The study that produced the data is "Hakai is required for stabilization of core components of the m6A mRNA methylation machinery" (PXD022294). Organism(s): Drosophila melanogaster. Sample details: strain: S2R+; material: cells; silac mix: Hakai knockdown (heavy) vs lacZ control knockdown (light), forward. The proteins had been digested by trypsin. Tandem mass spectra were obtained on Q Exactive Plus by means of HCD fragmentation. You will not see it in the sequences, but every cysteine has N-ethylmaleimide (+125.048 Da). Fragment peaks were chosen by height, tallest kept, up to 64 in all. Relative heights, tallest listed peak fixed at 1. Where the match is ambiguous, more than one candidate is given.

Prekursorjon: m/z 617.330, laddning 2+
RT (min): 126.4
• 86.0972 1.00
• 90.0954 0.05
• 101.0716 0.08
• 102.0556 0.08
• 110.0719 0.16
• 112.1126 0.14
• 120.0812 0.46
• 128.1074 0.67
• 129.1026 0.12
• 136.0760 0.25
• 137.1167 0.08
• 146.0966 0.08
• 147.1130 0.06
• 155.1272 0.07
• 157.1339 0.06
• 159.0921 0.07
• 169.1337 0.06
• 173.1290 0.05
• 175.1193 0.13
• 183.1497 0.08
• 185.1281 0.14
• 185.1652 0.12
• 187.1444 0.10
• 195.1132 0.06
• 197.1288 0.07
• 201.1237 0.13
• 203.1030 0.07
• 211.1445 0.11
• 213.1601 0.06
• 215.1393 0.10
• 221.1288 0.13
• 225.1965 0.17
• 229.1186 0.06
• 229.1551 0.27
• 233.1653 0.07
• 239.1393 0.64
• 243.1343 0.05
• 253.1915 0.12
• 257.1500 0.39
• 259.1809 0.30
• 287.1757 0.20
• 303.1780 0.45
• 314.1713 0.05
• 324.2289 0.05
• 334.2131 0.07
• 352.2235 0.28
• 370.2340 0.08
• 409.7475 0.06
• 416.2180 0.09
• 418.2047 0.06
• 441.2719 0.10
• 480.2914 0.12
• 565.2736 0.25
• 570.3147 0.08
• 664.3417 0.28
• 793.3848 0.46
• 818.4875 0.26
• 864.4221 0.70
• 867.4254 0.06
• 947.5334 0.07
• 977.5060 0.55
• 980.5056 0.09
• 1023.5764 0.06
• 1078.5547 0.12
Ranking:
- (ac)-LTLAEVFDQR - probable, 85%
- another sequence or form - unlikely, 15%
Mods: acetylation on the N-terminus | Molecular formula: C55H88N14O18 | Bonds covered: 9 of 9 | Organism: Drosophila melanogaster | Residues whose order the peaks leave open: none
Ions assigned: 175.1193: y1; 303.1780: y2; 418.2047: y3; 565.2736: y4; 664.3417: y5; 793.3848: y6; 864.4221: y7; 977.5060: y8; 1078.5547: y9; 257.1500: b2; 370.2340: b3; 441.2719: b4; 570.3147: b5; 239.1393: b2-H2O; 352.2235: b3-H2O; 128.1074: a1; 229.1551: a2; 157.1339: int LA-CO; 185.1281: int LA; 187.1444: int TL-CO; 197.1288: int TL-H2O; 201.1237: int EV-CO; 215.1393: int TL; 229.1186: int EV; 314.1713: int LAE; 86.0972: immonium L/I; 101.0716: immonium Q; 102.0556: immonium E; 120.0812: immonium F